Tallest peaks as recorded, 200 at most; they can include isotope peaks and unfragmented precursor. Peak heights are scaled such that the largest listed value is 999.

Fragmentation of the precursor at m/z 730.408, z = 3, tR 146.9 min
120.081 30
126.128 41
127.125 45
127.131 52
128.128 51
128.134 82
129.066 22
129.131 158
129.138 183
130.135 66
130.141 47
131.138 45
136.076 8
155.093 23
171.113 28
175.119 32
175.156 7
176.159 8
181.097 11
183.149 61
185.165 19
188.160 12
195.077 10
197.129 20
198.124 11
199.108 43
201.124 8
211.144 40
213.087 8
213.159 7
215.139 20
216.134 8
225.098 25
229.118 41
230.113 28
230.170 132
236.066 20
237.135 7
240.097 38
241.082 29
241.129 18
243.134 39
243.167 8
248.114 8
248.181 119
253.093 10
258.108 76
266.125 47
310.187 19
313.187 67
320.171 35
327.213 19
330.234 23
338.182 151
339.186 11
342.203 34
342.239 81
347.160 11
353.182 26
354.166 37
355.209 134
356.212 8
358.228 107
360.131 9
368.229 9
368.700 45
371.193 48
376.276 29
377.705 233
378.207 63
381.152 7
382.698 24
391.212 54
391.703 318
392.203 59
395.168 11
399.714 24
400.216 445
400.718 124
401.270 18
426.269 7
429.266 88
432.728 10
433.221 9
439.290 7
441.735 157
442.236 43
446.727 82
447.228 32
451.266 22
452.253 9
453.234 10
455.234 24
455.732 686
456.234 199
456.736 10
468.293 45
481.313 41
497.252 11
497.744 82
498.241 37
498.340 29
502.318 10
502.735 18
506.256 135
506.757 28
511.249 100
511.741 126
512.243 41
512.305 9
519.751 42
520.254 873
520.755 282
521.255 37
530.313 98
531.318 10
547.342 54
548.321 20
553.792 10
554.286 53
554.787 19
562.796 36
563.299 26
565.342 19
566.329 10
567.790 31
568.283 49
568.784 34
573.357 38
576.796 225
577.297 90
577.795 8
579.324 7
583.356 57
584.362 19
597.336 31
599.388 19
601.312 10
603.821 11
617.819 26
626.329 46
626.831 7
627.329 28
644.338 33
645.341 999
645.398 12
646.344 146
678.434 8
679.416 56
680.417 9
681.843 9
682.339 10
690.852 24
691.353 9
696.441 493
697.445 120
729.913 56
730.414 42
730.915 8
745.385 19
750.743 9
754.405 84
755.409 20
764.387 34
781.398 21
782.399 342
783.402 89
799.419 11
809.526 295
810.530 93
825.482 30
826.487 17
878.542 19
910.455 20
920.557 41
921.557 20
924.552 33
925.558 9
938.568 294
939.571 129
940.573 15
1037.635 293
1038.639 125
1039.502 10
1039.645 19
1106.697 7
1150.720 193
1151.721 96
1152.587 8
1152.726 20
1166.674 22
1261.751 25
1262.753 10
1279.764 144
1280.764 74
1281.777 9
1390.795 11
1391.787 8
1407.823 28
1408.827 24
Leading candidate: (tmt)-QATDHQELVEIPTRPLL
Match confidence: very high, 99%
Calculated mass: 2188.2055 Da | Share of listed intensity explained: 76% | Bond coverage: 14 of 16 | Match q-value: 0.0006 | Species: Homo sapiens
Peak identities:
reporter 126.128
reporter 127.125
reporter 127.131
reporter 128.128
reporter 128.134
reporter 129.131
reporter 129.138
reporter 130.135
reporter 130.141
reporter 131.138
internal PT-CO 171.113
internal PT-H2O 181.097
internal IP-CO 183.149
internal LV-CO 185.165
internal PT 199.108
internal VE-CO 201.124
internal IP 211.144
internal LV 213.159
internal EL-CO 215.139
internal DH-CO 225.098
internal VE 229.118
internal QE-CO 230.113
tag ion 230.170
internal QE-H2O 240.097
internal EL 243.134
internal DH 253.093
internal QE 258.108
internal HQ 266.125
a1+ 330.234
internal ELV 342.203
y3+ 342.239
internal QEL-H2O 353.182
internal PTR 355.209
internal PTR iso1 356.212
b1+ 358.228
internal QEL 371.193
internal DHQ 381.152
b5-H2O++ 382.698
b5++ 391.703
b5++ iso1 392.203
internal HQE 395.168
a2+ 401.270
b2+ 429.266
b6-H2O++ 446.727
b6-H2O++ iso1 447.228
b6++ 455.732
b6++ iso1 456.234
b6++ iso2 456.736
internal IPTR 468.293
y4-NH3+ 481.313
y4+ 498.340
a3+ 502.318
b7-H2O++ 511.249
b7-NH3++ 511.741
b7-NH3++ iso1 512.243
b3-H2O+ 512.305
b7++ 520.254
b7++ iso1 520.755
b7++ iso2 521.255
b3+ 530.313
b3+ iso1 531.318
internal PTRPL 565.342
b8-H2O++ 567.790
b8-NH3++ 568.283
b8-NH3++ iso1 568.784
b8++ 576.796
b8++ iso1 577.297
b8++ iso2 577.795
y5+ 599.388
b9-NH3++ 617.819
b9++ 626.329
b9++ iso1 626.831
b4+ 645.341
b4+ iso1 646.344
y6-H2O+ 678.434
y6-NH3+ 679.416
y6-NH3+ iso1 680.417
b10-H2O++ 681.843
b10-NH3++ 682.339
b10++ 690.852
b10++ iso1 691.353
y6+ 696.441
y6+ iso1 697.445
p+++ 730.414
a5+ 754.405
a5+ iso1 755.409
b5-H2O+ 764.387
b5+ 782.399
b5+ iso1 783.402
y7+ 809.526
y7+ iso1 810.530
b6+ 910.455
y8-H2O+ 920.557
y8-H2O+ iso1 921.557
y8+ 938.568
y8+ iso1 939.571
y8+ iso2 940.573
y9+ 1037.635
y9+ iso1 1038.639
b7+ 1039.502
y9+ iso2 1039.645
y10+ 1150.720
y10+ iso1 1151.721
b8+ 1152.587
y10+ iso2 1152.726
y11-H2O+ 1261.751
y11-H2O+ iso1 1262.753
y11+ 1279.764
y11+ iso1 1280.764
y11+ iso2 1281.777
y12-NH3+ 1390.795
y12-NH3+ iso1 1391.787
y12+ 1407.823
y12+ iso1 1408.827

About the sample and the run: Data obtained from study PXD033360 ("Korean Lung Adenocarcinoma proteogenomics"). Organism(s): Homo sapiens. The sample: material: lung tissue; clinical group: never-smoker lung adenocarcinoma without EGFR or ALK alteration; extract: tryptic peptides, high-pH reversed-phase fraction, global proteome; fraction: 4. Enzyme used for proteolysis: trypsin. Note that the data were acquired on Q Exactive with HCD fragmentation.